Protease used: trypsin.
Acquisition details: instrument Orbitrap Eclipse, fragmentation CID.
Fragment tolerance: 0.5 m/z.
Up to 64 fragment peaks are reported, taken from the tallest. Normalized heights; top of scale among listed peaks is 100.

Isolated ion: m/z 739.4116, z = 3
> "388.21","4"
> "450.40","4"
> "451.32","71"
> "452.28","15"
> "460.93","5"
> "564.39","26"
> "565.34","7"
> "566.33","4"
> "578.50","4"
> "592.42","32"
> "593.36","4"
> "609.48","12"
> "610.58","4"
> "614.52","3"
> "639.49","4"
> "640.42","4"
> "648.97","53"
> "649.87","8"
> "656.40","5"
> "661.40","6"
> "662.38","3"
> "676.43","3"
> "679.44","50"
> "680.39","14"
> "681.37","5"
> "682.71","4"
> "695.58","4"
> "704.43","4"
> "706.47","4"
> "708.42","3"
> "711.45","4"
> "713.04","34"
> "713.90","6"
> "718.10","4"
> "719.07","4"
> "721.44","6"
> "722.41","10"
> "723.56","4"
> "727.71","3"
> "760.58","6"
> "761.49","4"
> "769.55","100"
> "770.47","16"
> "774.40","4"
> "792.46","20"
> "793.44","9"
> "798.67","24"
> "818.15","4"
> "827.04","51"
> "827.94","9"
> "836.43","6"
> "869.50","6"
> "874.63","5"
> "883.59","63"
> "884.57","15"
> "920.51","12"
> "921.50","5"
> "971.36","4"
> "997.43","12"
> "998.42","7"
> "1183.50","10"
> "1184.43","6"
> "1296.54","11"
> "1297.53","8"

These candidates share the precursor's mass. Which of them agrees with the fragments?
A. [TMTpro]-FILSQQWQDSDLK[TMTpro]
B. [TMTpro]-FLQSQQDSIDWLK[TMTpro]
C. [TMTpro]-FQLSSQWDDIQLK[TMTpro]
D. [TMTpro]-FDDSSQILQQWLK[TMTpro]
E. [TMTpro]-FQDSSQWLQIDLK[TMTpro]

E, namely [TMTpro]-FQDSSQWLQIDLK[TMTpro]. The b and y ion matches total 7 for A, 5 for B, 7 for C, 6 for D and 14 for E.

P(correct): 99%
Labelled peaks:
- 769.55: b10++
- 451.32: y1
- 883.59: b12++
- 648.97: b8++
- 827.04: b11++
- 679.44: y3
- 713.04: b9++
- 592.42: b7++
- 564.39: y2
- 792.46: y4
- 680.39: y3 13C
- 920.51: y5
- 997.43: b6
- 1296.54: b8
- 1183.50: b7
- 793.44: y4 13C
- 1297.53: b8 13C
- 998.42: b6 13C
- 565.34: y2 13C
- 869.50: b5
- 1184.43: b7 13C
- 661.40: y3-H2O
- 921.50: y5 13C
- 718.10: y9++